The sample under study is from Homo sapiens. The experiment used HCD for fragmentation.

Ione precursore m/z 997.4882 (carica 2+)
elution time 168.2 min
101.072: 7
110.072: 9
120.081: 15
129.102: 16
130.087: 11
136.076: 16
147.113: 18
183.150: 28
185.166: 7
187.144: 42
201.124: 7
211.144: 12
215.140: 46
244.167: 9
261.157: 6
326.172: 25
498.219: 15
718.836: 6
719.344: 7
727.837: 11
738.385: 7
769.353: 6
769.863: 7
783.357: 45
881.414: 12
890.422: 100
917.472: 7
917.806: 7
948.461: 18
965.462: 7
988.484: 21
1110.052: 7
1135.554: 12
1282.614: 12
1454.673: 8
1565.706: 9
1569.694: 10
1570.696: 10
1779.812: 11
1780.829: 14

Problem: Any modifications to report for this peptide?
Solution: No modifications to list.

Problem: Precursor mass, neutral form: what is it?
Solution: Subtract 1.00728 from the m/z and multiply the result by 2: 1992.962 Da.

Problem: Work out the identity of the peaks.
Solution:
738.385 → y6
988.484 → y8
1135.554 → y9
1282.614 → y10
1454.673 → y12
727.837 → y12(2+)
1569.694 → y13
215.140 → b2
1779.812 → b15
890.422 → b15(2+)
326.172 → y3-18
718.836 → y12-18(2+)
881.414 → b15-18(2+)
187.144 → a2
183.150 → internal IP-28
211.144 → internal IP
498.219 → internal PIDGD
110.072 → imm. H
120.081 → imm. F
136.076 → imm. Y
719.344 → y12-18(2+) M+1
1570.696 → y13 M+1
1780.829 → b15 M+1

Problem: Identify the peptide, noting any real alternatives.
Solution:
- TIPIDGDFFSYTRHEPV	0.99

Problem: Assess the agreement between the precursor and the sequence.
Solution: Theoretical m/z 997.4863; mass error +1.9 ppm.

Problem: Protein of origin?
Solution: Aldehyde dehydrogenase, mitochondrial (ALDH2, P05091), residues 160 to 176.

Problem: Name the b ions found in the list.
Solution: b2 and b15.